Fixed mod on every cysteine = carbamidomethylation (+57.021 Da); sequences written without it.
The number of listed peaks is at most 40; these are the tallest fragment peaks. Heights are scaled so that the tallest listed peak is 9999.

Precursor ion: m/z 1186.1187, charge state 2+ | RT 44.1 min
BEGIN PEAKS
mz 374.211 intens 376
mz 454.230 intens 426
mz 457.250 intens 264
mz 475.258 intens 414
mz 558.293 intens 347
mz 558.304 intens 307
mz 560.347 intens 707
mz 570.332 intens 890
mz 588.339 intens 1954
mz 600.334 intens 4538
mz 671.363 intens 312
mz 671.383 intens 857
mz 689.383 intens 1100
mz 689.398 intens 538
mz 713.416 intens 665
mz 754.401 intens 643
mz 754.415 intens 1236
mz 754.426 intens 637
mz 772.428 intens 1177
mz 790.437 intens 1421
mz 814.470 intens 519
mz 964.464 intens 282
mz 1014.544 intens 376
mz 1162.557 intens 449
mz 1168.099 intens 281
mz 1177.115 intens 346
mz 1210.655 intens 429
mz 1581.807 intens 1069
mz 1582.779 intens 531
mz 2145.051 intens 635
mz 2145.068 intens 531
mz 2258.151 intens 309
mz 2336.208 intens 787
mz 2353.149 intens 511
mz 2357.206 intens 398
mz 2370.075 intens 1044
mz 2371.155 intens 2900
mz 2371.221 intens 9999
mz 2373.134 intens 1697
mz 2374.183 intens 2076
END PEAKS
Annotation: p at 2371.221; y5 at 600.334; b5 at 588.339; b7 at 790.437; b7-H2O at 772.428; b6 at 689.383; y14 at 1581.807; b5-H2O at 570.332; b6-H2O at 671.383; a5 at 560.347; y6 at 713.416; y19 at 2145.051; y7 at 814.470; y11 at 1210.655; int PQEV at 454.230; b4 at 475.258; b3 at 374.211; y9 at 1014.544; p-H2O++ at 1177.115; y20 at 2258.151; b4-H2O at 457.250
Proposed peptide: IIM[Oxidation]TLTTPNCPVAETLPQEVK
Posterior probability: 99%
PTMs: oxidation on M3 | Molecular formula: C103H175N25O34S2 | Precursor mass error: +2.3 ppm | Cleavages seen: 12 of 20 | Precursor neutral mass: 2370.223 Da | Residues the ladder does not order: P8-C10, P11-V12, A13-E14, P17-K21

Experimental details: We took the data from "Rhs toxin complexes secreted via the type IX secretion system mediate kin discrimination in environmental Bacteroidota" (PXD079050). The sample was sourced from Chryseobacterium nematophagum. Experimental condition: material: culture supernatant (secreted proteins); genotype: wild type; time: overnight culture; extract: TCA precipitation. Enzymatic digestion was performed using trypsin. Data were collected on timsTOF HT.